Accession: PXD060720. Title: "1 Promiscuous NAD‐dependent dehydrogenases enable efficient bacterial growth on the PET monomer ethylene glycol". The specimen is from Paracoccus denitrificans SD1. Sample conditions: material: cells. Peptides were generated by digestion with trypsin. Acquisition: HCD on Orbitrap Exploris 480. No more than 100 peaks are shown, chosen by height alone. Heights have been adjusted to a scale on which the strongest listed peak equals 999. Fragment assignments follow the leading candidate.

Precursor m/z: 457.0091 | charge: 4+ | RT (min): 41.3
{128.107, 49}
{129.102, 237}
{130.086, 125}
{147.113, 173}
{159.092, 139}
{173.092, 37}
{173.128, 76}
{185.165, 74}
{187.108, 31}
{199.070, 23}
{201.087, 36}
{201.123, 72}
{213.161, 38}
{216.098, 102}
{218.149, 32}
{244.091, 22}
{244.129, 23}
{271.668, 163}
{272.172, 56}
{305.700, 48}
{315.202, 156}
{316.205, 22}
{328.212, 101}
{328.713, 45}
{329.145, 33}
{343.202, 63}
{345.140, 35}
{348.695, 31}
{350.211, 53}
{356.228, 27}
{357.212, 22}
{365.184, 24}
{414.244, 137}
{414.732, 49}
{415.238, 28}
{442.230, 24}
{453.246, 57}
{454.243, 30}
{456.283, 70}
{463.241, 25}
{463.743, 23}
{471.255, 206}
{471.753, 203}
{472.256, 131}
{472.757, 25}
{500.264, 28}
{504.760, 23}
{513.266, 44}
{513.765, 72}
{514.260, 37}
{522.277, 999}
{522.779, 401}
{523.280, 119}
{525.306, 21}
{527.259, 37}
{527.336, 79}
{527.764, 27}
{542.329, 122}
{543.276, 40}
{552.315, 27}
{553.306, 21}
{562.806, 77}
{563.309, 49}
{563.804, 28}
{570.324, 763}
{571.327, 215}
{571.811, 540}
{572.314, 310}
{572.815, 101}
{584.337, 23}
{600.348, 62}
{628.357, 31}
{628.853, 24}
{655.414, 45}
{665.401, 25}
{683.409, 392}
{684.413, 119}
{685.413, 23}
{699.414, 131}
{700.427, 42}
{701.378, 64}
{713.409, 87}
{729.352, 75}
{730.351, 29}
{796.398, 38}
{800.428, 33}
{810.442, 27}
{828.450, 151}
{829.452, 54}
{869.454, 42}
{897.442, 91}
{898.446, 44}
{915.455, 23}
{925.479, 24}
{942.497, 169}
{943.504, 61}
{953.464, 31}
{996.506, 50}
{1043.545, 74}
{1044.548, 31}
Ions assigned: 147.113 y1; 218.149 y2; 315.202 y3; 600.348 y5; 699.414 y6; 350.211 y6++; 828.450 y7; 414.732 y7++; 942.497 y8; 1043.545 y9; 522.277 y9++; 571.811 y10++; 628.357 y11++; 356.228 b4; 471.255 b5; 570.324 b6; 683.409 b7; 129.102 y1-H2O; 130.086 y1-NH3; 201.123 y2-NH3; 810.442 y7-H2O; 925.479 y8-NH3; 463.241 y8-NH3++; 513.765 y9-NH3++; 562.806 y10-H2O++; 453.246 b5-H2O; 552.315 b6-H2O; 665.401 b7-H2O; 542.329 a6; 655.414 a7; 185.165 internal VL-CO; 213.161 internal VL; 216.098 internal TN; 244.091 internal NE; 244.129 internal KD; 345.140 internal TNE; 357.212 internal IKD; 454.243 internal REPA; 456.283 internal IKDV; 514.260 internal EVRE; 316.205 y3 isotope; 463.743 y8-NH3++ isotope; 472.256 b5 isotope; 522.779 y9++ isotope; 523.280 y9++ 2nd isotope; 563.309 y10-H2O++ isotope; 571.327 b6 isotope; 572.314 y10++ isotope; 572.815 y10++ 2nd isotope; 684.413 b7 isotope; 685.413 b7 2nd isotope; 829.452 y7 isotope; 943.504 y8 isotope; 1044.548 y9 isotope
What it could be: {"GGIKDVLVTNEVREPAK": 0.99}
Formula: C79H137N23O26 | Error: -1.8 ppm | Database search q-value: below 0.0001 | Neutral mass: 1824.007 Da | Residues whose order the peaks leave open: G1-K4, R13-E14